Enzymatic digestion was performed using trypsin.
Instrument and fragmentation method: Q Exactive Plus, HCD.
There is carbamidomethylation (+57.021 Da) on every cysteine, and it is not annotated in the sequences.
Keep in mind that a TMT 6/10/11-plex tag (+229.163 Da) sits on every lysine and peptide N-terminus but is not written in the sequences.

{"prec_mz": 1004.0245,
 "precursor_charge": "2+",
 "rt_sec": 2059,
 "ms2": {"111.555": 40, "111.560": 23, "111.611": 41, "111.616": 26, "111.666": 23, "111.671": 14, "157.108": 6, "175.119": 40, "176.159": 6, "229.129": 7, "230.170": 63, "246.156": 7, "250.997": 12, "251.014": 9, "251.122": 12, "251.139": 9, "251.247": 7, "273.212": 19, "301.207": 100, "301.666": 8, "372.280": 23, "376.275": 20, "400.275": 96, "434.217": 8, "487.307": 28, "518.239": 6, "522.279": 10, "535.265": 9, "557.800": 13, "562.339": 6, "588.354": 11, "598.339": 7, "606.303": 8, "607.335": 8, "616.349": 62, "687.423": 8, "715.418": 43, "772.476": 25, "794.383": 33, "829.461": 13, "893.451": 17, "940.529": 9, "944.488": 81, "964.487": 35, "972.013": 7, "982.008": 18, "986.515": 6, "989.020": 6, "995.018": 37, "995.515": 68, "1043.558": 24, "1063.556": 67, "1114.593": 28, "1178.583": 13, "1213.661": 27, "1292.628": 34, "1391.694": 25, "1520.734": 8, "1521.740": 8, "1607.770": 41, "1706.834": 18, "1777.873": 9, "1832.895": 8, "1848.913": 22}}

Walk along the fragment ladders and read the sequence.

Precursor (2+) at m/z 1004.0245: neutral mass 2006.034 Da.

y series | from C-terminus | start H2O + H+ (19.018):
y1 175.119: +156.101 = R
y2 246.156: +71.037 = A
y4 434.217: +188.061 = a mass that would fit G + M, or S + T
y5 535.265: +101.048 = T
y6 606.303: +71.038 = A
y8 794.383: +188.080 = a mass that would fit G + M, or S + T
y9 893.451: +99.068 = V
y10 964.487: +71.036 = A
y11 1063.556: +99.069 = V
y12 1178.583: +115.027 = D
y13 1292.628: +114.045 = N
y14 1391.694: +99.066 = V
y15 1520.734: +129.040 = E
y16 1607.770: +87.036 = S
y17 1706.834: +99.064 = V
From: last y ion; to: whole peptide (MH+); difference: 300.21 = A with the terminal +229.16

b series read N-terminus first; origin at a proton (1.007):
b1 301.207: +300.200 = A with the terminal +229.16
b2 400.275: +99.068 = V
b3 487.307: +87.032 = S
b4 616.349: +129.042 = E
b5 715.418: +99.069 = V
b6 829.461: +114.043 = N
b7 944.488: +115.027 = D
b8 1043.558: +99.070 = V
b9 1114.593: +71.035 = A
b10 1213.661: +99.068 = V

What the steps support is AVSEVNDVAV<gap 188.080>AT<gap 188.061>AR; they leave the rest open.

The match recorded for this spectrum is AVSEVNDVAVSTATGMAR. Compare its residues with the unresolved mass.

- ST: calculated 188.080, observed 188.080
- GM: calculated 188.062, observed 188.061
Its calculated mass is 2006.031 Da, and the precursor gives 2006.034.

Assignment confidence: 99%
Peak labels: [(157.108, "y1-H2O"), (175.119, "y1"), (229.129, "y2-NH3"), (230.170, "intact tag"), (246.156, "y2"), (273.212, "a1"), (301.207, "b1"), (372.280, "a2"), (400.275, "b2"), (434.217, "y4"), (487.307, "b3"), (518.239, "y5-NH3"), (535.265, "y5"), (588.354, "a4"), (598.339, "b4-H2O"), (606.303, "y6"), (616.349, "b4"), (687.423, "a5"), (715.418, "b5"), (794.383, "y8"), (829.461, "b6"), (893.451, "y9"), (944.488, "b7"), (964.487, "y10"), (995.018, "prec-H2O^2+"), (995.515, "prec-NH3^2+"), (1043.558, "b8"), (1063.556, "y11"), (1114.593, "b9"), (1178.583, "y12"), (1213.661, "b10"), (1292.628, "y13"), (1391.694, "y14"), (1520.734, "y15"), (1521.740, "y15 isotope"), (1607.770, "y16"), (1706.834, "y17")]